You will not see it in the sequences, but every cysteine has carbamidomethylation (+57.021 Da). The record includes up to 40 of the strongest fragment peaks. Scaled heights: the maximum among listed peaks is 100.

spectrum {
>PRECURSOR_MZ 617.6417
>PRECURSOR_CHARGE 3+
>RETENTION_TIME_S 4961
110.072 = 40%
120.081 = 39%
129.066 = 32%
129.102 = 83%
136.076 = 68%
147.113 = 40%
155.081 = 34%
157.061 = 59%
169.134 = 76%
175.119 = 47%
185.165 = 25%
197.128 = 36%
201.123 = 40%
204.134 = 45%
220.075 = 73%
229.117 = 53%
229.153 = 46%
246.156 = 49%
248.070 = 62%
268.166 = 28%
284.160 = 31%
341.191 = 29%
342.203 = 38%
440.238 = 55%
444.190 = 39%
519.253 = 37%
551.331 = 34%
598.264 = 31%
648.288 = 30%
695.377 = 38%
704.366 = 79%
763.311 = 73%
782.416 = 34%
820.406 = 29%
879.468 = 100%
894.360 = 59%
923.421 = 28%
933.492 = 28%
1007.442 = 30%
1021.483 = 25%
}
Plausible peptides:
1. CSPVPGLSSSPSGSPLHGK | 0.99
Modified residues: only the fixed ones | Theoretical neutral mass: 1849.8992 Da | Bond coverage: 10 of 18 | From protein: BCAS3 microtubule associated cell migration factor (BCAS3, Q9H6U6) | Residues: 479-497 | Organism: Homo sapiens | Neutral mass: 1849.903 Da
Annotation: {"y1": 147.113, "y2": 204.134, "y3": 341.191, "y5": 551.331, "y7": 695.377, "y8": 782.416, "y9": 879.468, "y9^2": 440.238, "y15^2": 704.366, "b2": 248.070, "b4": 444.190, "b6": 598.264, "y1-H2O": 129.102, "a2": 220.075, "int PGL": 268.166, "int SPV": 284.160, "H immonium": 110.072}
Probably mixed in: LDLMDEGTDAR, 2+, precursor 618.28. Ions: y1 175.119, b2 229.117, y2 246.156, b3 342.203, y5 519.253, y8 894.360, y9 1007.442

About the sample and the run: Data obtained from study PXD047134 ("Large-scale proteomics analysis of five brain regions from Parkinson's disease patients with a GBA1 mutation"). Source species: Homo sapiens. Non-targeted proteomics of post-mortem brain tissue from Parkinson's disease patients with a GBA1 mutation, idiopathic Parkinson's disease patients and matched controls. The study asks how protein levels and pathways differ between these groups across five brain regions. Sample details: material: brain tissue; clinical group: idiopathic Parkinson's disease. The digestion used trypsin. Setup: Q Exactive HF, HCD.